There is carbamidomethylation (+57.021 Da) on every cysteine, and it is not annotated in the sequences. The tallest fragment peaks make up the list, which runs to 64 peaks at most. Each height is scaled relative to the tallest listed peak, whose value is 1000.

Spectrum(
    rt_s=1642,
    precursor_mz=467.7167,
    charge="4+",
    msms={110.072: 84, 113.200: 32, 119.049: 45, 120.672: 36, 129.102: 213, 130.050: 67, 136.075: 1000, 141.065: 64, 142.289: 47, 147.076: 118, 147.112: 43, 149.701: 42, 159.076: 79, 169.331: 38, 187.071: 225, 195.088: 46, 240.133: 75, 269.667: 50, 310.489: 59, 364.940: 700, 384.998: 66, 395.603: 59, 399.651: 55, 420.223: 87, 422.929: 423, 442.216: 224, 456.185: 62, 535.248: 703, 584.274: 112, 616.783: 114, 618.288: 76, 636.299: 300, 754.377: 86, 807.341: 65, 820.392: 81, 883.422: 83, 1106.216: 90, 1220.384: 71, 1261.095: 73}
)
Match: KQYDTYGEEGLKDGHQ (confidence 99%)
PTMs: none
Elemental formula: C80H118N22O30
Mass error: -0.4 ppm
Share of listed intensity explained: 60%
Species: Homo sapiens
Precursor neutral mass: 1866.838 Da
Residues the ladder does not order: K1-Y3, Y6-E8, G10-L11, D13-H15
Labelled peaks: y1 147.076, y4 456.185, y5 584.274, y7 754.377, y8 883.422, y8 2+ 442.216, y11 2+ 616.783, b3 420.223, b4 535.248, b5 636.299, y1-NH3 130.050, b2-NH3 240.133, b5-H2O 618.288, int GE-CO 159.076, int GE 187.071, int GH 195.088, immonium H 110.072, immonium Y 136.075

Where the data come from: Sampled organism(s): Homo sapiens. Fragment ions were generated by HCD.